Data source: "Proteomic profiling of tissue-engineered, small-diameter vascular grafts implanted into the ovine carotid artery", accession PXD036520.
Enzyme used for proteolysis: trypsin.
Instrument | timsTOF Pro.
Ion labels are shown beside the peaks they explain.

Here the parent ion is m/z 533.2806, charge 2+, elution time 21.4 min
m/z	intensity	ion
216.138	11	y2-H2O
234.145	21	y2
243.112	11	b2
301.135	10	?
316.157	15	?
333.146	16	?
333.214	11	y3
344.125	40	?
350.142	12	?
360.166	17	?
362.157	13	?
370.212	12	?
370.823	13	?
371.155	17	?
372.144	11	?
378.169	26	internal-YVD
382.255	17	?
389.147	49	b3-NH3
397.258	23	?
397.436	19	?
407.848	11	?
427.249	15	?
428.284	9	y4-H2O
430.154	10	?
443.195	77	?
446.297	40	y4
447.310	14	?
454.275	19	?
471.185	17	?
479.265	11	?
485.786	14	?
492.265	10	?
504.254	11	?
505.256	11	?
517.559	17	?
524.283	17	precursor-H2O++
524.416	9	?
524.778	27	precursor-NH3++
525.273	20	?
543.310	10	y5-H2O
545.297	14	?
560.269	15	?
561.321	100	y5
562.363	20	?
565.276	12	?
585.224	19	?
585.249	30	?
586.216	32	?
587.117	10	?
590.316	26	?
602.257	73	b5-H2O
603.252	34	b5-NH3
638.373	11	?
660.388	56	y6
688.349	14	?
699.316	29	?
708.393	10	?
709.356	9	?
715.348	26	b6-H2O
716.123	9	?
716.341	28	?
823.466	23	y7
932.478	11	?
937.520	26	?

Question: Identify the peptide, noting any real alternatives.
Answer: QNYVDLVSK (0.99)